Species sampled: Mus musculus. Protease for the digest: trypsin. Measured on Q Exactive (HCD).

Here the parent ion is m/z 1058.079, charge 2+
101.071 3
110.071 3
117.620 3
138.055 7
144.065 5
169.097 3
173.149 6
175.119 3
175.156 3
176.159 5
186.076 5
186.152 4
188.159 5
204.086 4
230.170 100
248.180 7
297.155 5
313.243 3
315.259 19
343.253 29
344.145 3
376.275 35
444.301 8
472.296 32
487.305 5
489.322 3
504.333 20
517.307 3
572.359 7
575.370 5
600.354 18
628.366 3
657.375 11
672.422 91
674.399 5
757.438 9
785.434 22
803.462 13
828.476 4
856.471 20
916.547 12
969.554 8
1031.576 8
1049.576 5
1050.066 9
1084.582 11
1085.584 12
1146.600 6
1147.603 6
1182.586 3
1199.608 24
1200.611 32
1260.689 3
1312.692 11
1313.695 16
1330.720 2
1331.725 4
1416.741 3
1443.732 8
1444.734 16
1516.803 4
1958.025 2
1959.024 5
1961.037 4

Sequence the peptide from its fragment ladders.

The precursor appears at m/z 1058.079 with charge 2+; its neutral mass is 2114.143 Da.

y series | from C-terminus | start H2O + H+ (19.018):
y1 376.275: +357.257 = K(+229.16)
y2 504.333: +128.058 = Q
y3 575.370: +71.037 = A
y4 672.422: +97.052 = P
y5 803.462: +131.040 = M
y6 916.547: +113.085 = L/I
y7 1031.576: +115.029 = D
y8 1146.600: +115.024 = D
y10 1330.720: +184.120 = possibly A + L/I
MH+ exceeds the last y ion by 784.43, corresponding to an open gap

The b series goes from the N-terminus, and its starting value is a proton (1.007):
b1 343.253: +342.246 = L/I with the terminal +229.16
b2 472.296: +129.043 = E
b3 600.354: +128.058 = Q
b4 657.375: +57.021 = G
b5 785.434: +128.059 = Q
b6 856.471: +71.037 = A
b7 969.554: +113.083 = L/I
b8 1084.582: +115.028 = D
b9 1199.608: +115.026 = D
b10 1312.692: +113.084 = L/I
b11 1443.732: +131.040 = M

Sequence matched: [+229.1629]-LEQGQAIDDLMPAQK[+229.1629] (theoretical mass 2114.145 Da). The ladders do not distinguish L from I.

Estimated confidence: 99%
Labelled peaks: 230.17 cleaved tag, 672.42 y4+, 376.28 y1+, 1200.61 b9+ isotope, 472.30 b2+, 343.25 b1+, 1199.61 b9+, 785.43 b5+, 504.33 y2+, 856.47 b6+, 315.26 a1+, 600.35 b3+, 1313.70 y10-NH3+, 803.46 y5+, 1085.58 b8+ isotope, 916.55 y6+, 657.38 b4+, 1084.58 b8+, 1312.69 b10+, 757.44 a5+, 444.30 a2+, 969.55 b7+, 1443.73 b11+, 1031.58 y7+, 572.36 a3+, 1147.60 y8+ isotope, 1146.60 y8+, 297.16 int(PAQ), 487.31 y2-NH3+, 575.37 y3+, 828.48 a6+, 1331.73 y10+ isotope, 101.07 imm. Q, 1182.59 b9-NH3+, 344.15 int(IDD), 169.10 int(PA), 1330.72 y10+